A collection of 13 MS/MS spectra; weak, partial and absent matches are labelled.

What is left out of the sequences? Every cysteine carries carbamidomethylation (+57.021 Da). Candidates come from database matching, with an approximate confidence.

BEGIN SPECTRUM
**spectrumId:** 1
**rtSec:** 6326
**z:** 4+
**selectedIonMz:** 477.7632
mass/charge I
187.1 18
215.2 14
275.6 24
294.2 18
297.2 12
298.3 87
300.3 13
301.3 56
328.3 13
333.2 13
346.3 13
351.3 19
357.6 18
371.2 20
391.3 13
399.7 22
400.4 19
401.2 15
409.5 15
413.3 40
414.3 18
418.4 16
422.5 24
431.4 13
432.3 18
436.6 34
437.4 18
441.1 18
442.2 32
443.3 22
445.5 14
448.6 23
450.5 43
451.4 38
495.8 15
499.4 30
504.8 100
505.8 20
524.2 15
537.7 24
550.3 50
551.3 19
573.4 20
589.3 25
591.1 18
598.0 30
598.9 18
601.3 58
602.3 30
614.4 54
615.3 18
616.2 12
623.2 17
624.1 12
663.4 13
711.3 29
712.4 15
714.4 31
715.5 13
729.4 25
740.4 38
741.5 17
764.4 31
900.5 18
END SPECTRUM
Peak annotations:
y2: 298.3
b5 2+: 301.3
b3: 351.3
y3: 413.3
y10 3+: 436.6
b7 2+: 450.5
b8 2+: 499.4
y8 2+: 504.8
y4: 550.3
y4 13C: 551.3
y9 2+: 598.0
b5: 601.3
b5 13C: 602.3
b10-H2O 2+: 614.4
y5: 663.4
b6: 714.4
b6 13C: 715.5
y6: 764.4
b7: 900.5
Top candidate: HNVLHLWPFTIHDLR(+10.01)
Confidence: almost certain
Lower-ranked matches: none found
Precursor error: +2.3 ppm
Matched intensity: 47%
From protein: [F-actin]-monooxygenase MICAL1 (MICAL1, Q8TDZ2)
Residues: 122-136

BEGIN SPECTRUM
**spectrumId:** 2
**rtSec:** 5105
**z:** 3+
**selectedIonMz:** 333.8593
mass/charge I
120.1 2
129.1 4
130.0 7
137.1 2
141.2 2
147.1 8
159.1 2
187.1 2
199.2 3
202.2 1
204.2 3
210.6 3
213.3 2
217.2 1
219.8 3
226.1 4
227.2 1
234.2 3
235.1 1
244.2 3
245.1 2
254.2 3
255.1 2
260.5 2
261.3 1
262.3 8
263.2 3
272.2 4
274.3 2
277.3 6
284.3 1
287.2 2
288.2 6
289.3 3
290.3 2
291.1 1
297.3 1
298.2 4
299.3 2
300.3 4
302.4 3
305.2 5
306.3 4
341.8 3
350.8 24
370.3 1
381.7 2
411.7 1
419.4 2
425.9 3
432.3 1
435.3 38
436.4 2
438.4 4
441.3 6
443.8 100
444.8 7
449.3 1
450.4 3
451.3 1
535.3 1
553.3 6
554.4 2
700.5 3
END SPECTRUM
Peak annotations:
imm F: 120.1
y4 2+: 277.3
b2: 300.3
y2: 302.4
y5 2+: 350.8
y3: 438.4
y6 2+: 443.8
y4: 553.3
y4 13C: 554.4
y5: 700.5
Top candidate: IWFDK(+8.01)FK(+8.01)
Confidence: almost certain
Lower-ranked matches: none found
Precursor error: +0.0 ppm
Matched intensity: 45%
From protein: Elongation factor 1-delta (EEF1D, P29692)
Residues: 11-17

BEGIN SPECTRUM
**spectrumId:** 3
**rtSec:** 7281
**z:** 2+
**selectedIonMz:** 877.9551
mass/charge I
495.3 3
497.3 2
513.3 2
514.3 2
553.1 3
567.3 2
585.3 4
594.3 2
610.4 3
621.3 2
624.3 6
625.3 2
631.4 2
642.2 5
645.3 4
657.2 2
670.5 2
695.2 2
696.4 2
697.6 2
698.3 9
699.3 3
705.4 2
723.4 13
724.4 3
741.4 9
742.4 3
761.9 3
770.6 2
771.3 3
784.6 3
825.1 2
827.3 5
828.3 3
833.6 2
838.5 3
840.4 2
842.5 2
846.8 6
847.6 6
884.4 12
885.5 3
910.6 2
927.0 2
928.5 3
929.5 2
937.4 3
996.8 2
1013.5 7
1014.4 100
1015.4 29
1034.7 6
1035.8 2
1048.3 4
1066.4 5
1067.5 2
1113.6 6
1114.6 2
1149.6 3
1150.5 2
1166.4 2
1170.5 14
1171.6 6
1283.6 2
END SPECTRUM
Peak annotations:
y5: 497.3
b6-H2O: 567.3
b6: 585.3
y6: 610.4
b7-H2O: 624.3
b7-H2O 13C: 625.3
b8-H2O: 723.4
b8-H2O 13C: 724.4
b8: 741.4
b8 13C: 742.4
b9: 838.5
y9: 1014.4
y9 13C: 1015.4
y11: 1170.5
y11 13C: 1171.6
y12: 1283.6
Top candidate: AAVETLGVPCFLGGMAR(+6.02)
Confidence: almost certain
Lower-ranked matches: none found
Precursor error: +0.3 ppm
Matched intensity: 56%
From protein: 2-hydroxyacyl-CoA lyase 2 (ILVBL, A1L0T0)
Residues: 306-322

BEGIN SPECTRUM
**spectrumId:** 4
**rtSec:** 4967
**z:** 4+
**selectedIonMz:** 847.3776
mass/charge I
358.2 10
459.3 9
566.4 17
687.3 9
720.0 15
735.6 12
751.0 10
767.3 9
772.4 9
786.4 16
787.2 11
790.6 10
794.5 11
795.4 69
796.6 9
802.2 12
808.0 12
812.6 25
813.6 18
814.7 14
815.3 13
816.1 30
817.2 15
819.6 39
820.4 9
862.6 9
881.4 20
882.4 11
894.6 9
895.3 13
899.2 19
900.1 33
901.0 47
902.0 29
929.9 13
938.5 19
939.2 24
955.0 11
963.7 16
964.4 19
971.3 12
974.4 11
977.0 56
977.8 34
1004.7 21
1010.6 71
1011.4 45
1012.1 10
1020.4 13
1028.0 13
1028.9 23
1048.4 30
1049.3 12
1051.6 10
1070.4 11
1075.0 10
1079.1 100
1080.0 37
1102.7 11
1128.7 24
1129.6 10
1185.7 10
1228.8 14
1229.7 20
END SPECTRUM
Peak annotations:
b3: 358.2
b4: 459.3
y15 3+ or b10 2+: 566.4
b6: 687.3
b14 2+: 795.4
b7: 802.2
y8: 881.4
y8 13C: 882.4
b16 2+: 894.6
y24 3+: 901.0
y17 2+: 964.4
y26 3+: 977.0
y27 3+: 1010.6
y18 2+: 1028.9
y28 3+: 1048.4
y19 2+: 1079.1
y20 2+: 1128.7
y21 2+: 1185.7
Top candidate: DELTDLDQSNVTEETPEGEEHHPVADTENK(+8.01)
Confidence: almost certain
Lower-ranked matches: none found
Precursor error: +0.5 ppm
Matched intensity: 42%
From protein: Isoform 3 of SERPINE1 mRNA-binding protein 1 (SERBP1, Q8NC51-3)
Residues: 229-258

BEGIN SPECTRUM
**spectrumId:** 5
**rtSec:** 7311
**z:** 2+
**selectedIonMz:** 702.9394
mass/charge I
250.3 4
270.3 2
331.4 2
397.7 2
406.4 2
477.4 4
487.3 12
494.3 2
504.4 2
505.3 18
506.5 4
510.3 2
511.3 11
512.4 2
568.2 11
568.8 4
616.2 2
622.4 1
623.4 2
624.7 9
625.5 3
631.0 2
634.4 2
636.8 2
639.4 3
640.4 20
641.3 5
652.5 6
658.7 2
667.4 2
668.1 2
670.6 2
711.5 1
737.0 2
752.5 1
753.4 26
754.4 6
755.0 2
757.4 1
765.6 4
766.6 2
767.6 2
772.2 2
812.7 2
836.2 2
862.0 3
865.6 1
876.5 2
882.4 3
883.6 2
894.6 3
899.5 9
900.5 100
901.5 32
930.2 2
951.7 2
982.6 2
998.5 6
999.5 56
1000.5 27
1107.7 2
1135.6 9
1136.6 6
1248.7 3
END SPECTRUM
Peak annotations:
b4: 406.4
a5: 477.4
b5-H2O: 487.3
b5: 505.3
b5 13C: 506.5
y4: 511.3
y4 13C: 512.4
y9 2+: 568.2
y10 2+: 624.7
b6-H2O: 634.4
y5: 640.4
y5 13C: 641.3
b6: 652.5
y6: 753.4
y6 13C: 754.4
b7: 765.6
b7 13C: 766.6
b8-H2O: 876.5
y7-H2O: 882.4
b8: 894.6
y7: 900.5
y7 13C: 901.5
y8: 999.5
y8 13C: 1000.5
b10: 1107.7
y9: 1135.6
y9 13C: 1136.6
y10: 1248.7
Top candidate: GVLK(+8.01)VFLENVIR(+10.01)
Confidence: almost certain
Lower-ranked matches: none found
Precursor error: +1.6 ppm
Matched intensity: 83%
From protein: Histone H4 (H4C1, P62805)
Residues: 57-68

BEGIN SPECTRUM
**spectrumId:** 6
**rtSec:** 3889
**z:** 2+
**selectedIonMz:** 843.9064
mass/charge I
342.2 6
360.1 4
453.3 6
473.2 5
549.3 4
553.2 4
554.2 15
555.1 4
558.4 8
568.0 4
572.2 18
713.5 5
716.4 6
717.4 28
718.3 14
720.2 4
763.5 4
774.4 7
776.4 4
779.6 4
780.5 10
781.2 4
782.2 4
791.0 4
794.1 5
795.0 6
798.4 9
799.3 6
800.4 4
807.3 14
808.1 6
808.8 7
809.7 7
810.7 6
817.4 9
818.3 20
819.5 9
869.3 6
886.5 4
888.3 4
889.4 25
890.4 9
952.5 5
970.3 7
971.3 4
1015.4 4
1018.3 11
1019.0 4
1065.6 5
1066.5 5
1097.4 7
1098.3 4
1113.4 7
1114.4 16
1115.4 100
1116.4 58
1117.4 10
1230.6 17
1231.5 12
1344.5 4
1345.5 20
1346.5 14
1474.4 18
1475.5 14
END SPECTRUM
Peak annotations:
b3: 342.2
y5: 453.3
y6 or b5-H2O: 554.2
y11 2+: 558.4
b5: 572.2
y7: 717.4
y7 13C: 718.3
b7-H2O: 780.5
b7: 798.4
b7 13C: 799.3
y8: 818.3
y8 13C: 819.5
b8: 869.3
y9: 889.4
y9 13C: 890.4
b9-H2O: 952.5
b9: 970.3
b9 13C: 971.3
y10: 1018.3
y11-H2O: 1097.4
y11-H2O 13C: 1098.3
y11: 1115.4
y11 13C: 1116.4
y12: 1230.6
y12 13C: 1231.5
y13: 1345.5
y13 13C: 1346.5
y14: 1474.4
y14 13C: 1475.5
Top candidate: VLEDDPEATYTTSGGK(+4.03)
Confidence: almost certain
Lower-ranked matches: none found
Precursor error: +2.9 ppm
Matched intensity: 71%
From protein: Ephrin type-A receptor 2 (EPHA2, P29317)
Residues: 763-778

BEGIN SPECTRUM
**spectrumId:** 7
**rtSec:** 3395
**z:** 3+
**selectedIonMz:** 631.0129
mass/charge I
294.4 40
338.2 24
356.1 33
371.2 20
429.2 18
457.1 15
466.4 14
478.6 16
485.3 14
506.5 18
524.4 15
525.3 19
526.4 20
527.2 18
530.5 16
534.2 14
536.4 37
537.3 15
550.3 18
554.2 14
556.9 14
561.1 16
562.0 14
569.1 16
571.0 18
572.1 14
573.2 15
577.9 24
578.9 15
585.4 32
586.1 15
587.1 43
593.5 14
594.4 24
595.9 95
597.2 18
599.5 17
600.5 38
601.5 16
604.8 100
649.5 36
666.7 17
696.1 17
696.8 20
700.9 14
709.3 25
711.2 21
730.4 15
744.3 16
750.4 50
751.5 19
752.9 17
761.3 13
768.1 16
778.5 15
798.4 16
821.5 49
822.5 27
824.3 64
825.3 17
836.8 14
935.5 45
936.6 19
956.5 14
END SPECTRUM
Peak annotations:
y2: 294.4
y4: 536.4
y4 13C: 537.3
y5: 649.5
b7: 709.3
y6: 750.4
y6 13C: 751.5
y7: 821.5
y7 13C: 822.5
b8: 824.3
b8 13C: 825.3
y8: 935.5
y8 13C: 936.6
b9: 956.5
Top candidate: GR(+6.02)SEADSDK(+4.03)NATILELR(+6.02)
Confidence: almost certain
Lower-ranked matches: none found
Precursor error: +1.1 ppm
Matched intensity: 30%
From protein: Desmoplakin (DSP, P15924)
Residues: 1737-1753

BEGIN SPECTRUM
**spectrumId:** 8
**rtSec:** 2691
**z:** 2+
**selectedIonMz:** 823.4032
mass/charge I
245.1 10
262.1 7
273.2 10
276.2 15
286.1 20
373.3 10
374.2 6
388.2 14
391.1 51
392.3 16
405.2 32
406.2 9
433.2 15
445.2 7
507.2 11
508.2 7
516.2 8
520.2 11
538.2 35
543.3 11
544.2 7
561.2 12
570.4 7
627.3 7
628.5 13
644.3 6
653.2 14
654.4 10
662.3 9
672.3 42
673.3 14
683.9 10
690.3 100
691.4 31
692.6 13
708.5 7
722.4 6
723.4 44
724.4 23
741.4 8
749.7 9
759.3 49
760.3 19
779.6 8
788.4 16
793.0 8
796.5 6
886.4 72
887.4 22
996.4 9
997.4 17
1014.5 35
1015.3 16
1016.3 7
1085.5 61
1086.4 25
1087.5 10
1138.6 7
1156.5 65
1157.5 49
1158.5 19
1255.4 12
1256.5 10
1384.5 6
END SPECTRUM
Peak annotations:
b2-NH3: 245.1
b2: 262.1
b3: 391.1
y4: 507.2
b5-H2O or y9 2+: 543.3
b5: 561.2
y11 2+: 628.5
y12-H2O 2+: 683.9
b13-H2O 2+: 722.4
y6: 723.4
y6 13C: 724.4
b7: 760.3
y7: 886.4
y7 13C: 887.4
y8-H2O: 996.4
y8-NH3: 997.4
y8: 1014.5
y8 13C: 1015.3
y9: 1085.5
y9 13C: 1086.4
y10-H2O: 1138.6
y10: 1156.5
y10 13C: 1157.5
Top candidate: FNEVAAQYSEDK(+8.01)AR(+10.01)
Confidence: almost certain
Lower-ranked matches: none found
Precursor error: +3.4 ppm
Matched intensity: 48%
From protein: Peptidyl-prolyl cis-trans isomerase NIMA-interacting 4 (PIN4, Q9Y237)
Residues: 64-77

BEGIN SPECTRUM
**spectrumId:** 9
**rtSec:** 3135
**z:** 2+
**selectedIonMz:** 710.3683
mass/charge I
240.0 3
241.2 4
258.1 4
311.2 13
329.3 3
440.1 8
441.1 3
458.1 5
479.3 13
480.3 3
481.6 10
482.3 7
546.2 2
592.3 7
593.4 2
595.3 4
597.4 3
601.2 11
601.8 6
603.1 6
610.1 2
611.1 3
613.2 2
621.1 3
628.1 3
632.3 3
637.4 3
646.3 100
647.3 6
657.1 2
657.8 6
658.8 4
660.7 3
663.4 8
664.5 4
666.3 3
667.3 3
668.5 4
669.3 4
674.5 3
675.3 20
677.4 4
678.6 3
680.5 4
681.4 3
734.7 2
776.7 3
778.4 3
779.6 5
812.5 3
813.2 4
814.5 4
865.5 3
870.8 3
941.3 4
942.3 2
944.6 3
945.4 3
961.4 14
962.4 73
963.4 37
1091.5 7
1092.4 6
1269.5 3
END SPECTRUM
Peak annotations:
b3-H2O: 311.2
b4-H2O: 440.1
b4: 458.1
y4: 479.3
y4 13C: 480.3
y9 2+: 481.6
y10 2+: 546.2
y5: 592.3
y5 13C: 593.4
y11-H2O 2+: 601.2
y12 2+ or y6-NH3: 646.3
y6: 663.4
y6 13C: 664.5
y7: 778.4
y8: 865.5
b9: 941.3
b9 13C: 942.3
y9: 962.4
y9 13C: 963.4
y10: 1091.5
b12: 1269.5
Top candidate: EAQEPSDAITQVK(+4.03)
Confidence: almost certain
Lower-ranked matches: none found
Precursor error: +2.1 ppm
Matched intensity: 63%
From protein: Brefeldin A-inhibited guanine nucleotide-exchange protein 3 (ARFGEF3, Q5TH69)
Residues: 955-967

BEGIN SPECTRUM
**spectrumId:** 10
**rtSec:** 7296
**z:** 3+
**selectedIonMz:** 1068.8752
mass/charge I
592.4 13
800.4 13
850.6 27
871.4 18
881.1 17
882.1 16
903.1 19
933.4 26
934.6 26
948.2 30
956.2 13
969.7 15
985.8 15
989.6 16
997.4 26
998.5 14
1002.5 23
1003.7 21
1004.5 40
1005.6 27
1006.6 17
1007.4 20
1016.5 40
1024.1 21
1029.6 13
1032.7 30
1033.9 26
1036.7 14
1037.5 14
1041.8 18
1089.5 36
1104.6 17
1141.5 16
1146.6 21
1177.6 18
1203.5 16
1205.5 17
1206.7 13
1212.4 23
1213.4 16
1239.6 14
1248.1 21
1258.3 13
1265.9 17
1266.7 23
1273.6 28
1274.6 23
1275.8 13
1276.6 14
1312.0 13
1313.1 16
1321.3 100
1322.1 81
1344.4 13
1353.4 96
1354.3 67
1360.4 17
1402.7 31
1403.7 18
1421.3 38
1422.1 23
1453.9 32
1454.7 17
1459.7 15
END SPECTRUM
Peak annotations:
y6: 592.4
y9: 850.6
y10: 997.4
y10 13C: 998.5
b19 2+: 1104.6
y12: 1205.5
y13: 1276.6
y25 2+: 1353.4
Top candidate: WLSLPGETRPLILCEYAHAM(+15.99)GNSLGGFAK
Confidence: more likely than not
Lower-ranked matches: none found

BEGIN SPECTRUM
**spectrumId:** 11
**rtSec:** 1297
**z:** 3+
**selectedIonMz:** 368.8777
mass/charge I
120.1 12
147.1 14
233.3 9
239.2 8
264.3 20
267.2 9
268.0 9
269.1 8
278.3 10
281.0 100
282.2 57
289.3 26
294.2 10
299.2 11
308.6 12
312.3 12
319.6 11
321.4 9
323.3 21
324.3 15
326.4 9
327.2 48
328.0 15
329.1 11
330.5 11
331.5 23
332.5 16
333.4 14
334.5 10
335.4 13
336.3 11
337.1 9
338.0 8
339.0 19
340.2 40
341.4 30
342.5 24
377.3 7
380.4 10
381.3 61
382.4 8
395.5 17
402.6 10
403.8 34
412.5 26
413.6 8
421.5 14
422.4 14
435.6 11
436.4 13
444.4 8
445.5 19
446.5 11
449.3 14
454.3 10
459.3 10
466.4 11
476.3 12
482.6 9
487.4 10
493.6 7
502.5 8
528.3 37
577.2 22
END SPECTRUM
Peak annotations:
imm F: 120.1
b2 or y2-H2O: 264.3
y2: 282.2
b5 2+: 289.3
y3: 381.3
y3 13C: 382.4
y7 2+: 421.5
b4: 449.3
y4: 528.3
Top candidate: R(+10.01)PANQFVPR(+10.01)
Confidence: highly likely
Lower-ranked matches: none found
Precursor error: +0.9 ppm
Matched intensity: 23%
From protein: Casein kinase II subunit beta (CSNK2B, P67870)
Residues: 178-186

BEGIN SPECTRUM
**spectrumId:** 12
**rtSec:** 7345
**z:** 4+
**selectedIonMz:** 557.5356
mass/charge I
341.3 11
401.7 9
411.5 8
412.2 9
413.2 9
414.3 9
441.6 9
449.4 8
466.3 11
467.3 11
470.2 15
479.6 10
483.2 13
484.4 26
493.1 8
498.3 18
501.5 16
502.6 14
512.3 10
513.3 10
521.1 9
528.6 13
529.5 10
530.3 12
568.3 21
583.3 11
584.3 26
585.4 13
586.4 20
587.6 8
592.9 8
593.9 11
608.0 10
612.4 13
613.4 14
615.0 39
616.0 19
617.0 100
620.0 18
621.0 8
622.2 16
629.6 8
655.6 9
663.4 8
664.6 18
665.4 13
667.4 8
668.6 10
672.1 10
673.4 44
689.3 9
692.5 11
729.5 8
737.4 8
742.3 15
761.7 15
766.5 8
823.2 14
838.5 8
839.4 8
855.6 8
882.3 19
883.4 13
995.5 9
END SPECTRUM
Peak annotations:
y4: 470.2
b9 2+: 498.3
y5: 583.3
b11 2+: 612.4
y11 2+: 617.0
y12 2+: 673.4
b14 2+: 766.5
b15 2+: 823.2
b8: 882.3
b8 13C: 883.4
b9: 995.5
Top candidate: VHNGMDDLILDGHNILDGLR(+10.01)
Confidence: highly likely
Lower-ranked matches: none found
Precursor error: +1.9 ppm
Matched intensity: 29%
From protein: Golgi SNAP receptor complex member 2 (GOSR2, O14653)
Residues: 133-152

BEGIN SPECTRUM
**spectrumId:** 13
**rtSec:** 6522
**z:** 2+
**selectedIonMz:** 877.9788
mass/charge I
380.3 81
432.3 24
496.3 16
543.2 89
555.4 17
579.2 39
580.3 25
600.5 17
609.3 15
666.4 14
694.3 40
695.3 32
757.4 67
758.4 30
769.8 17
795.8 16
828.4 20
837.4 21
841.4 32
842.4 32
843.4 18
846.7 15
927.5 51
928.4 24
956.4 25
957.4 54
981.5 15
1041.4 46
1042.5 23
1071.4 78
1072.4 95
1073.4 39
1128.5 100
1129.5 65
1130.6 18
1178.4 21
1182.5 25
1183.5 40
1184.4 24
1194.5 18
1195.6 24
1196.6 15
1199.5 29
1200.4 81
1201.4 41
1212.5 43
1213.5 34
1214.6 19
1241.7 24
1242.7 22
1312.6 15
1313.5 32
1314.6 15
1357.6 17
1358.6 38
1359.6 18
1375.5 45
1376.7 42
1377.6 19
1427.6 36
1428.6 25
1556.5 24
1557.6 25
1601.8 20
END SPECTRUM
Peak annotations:
y3: 380.3
b5-H2O: 496.3
y4: 543.2
b6-H2O: 609.3
y6: 757.4
y6 13C: 758.4
b8: 828.4
y8: 927.5
y8 13C: 928.4
b10-NH3: 981.5
y9: 1041.4
y9 13C: 1042.5
y10: 1128.5
y10 13C: 1129.5
b12-H2O: 1194.5
b12-NH3: 1195.6
b12-NH3 13C: 1196.6
b12: 1212.5
b12 13C: 1213.5
y11: 1241.7
y11 13C: 1242.7
b13-H2O: 1357.6
b13: 1375.5
b13 13C: 1376.7
Top candidate: ITADLLSNGIDVYPQK(+8.01)
Confidence: highly likely
Lower-ranked matches: none found
Precursor error: +5.1 ppm
Matched intensity: 43%
From protein: Septin-9 (SEPTIN9, Q9UHD8)
Residues: 461-476

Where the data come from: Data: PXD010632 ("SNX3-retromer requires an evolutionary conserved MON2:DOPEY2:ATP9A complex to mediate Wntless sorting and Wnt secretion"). The material is from Homo sapiens. Experimental condition: strain: RPE-1; material: cell lysate; extract: GFP nanotrap immunoprecipitation; silac channels: GFP (light), GFP-SNX3 (medium), GFP-SNX12 (heavy). Proteolysis was carried out with trypsin. Which instrument and fragmentation? LTQ Orbitrap Velos and CID. Fragment m/z values are accurate only to about 0.5.